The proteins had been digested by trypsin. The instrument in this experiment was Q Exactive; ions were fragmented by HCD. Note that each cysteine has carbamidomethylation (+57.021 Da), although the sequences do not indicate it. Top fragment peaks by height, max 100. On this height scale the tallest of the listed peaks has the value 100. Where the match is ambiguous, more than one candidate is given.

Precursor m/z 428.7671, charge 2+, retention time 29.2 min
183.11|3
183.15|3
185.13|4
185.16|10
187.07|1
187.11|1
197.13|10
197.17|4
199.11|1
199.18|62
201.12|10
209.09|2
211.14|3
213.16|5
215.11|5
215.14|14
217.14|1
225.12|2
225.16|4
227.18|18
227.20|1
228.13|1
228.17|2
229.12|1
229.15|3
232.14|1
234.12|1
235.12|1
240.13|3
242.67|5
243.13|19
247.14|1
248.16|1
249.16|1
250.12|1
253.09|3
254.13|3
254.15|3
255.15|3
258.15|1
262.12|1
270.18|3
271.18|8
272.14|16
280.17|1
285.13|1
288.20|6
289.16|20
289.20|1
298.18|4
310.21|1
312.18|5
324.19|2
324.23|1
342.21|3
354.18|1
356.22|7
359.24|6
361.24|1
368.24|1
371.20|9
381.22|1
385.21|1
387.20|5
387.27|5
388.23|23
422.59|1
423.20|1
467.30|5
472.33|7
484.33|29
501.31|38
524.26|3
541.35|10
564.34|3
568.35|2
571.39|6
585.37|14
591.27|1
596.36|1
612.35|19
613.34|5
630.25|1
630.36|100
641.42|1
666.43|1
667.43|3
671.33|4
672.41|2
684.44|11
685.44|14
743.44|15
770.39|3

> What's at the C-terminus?
Arginine, symbol R.

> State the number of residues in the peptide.
8 amino acid residues.

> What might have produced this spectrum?
LIELVGGR (0.99)

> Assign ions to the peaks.
ion	m/z
y6	630.36
a2	199.18
y5	501.31
y4	388.23
y3	289.16
IE internal	243.13
y6-H2O	612.35
b2	227.18
y3-NH3	272.14
y7	743.44
IE-CO internal	215.14
LV-CO internal	185.16
y4-NH3	371.20
b3	356.22
LV internal	213.16
y2-NH3	215.11
IE-H2O internal	225.12
y2	232.14
Probably mixed in: GLVTPVLR (2+, m/z 427.78): b3 270.18, y2 288.20, y3 387.27, y4 484.33, y5 585.37, y6 684.44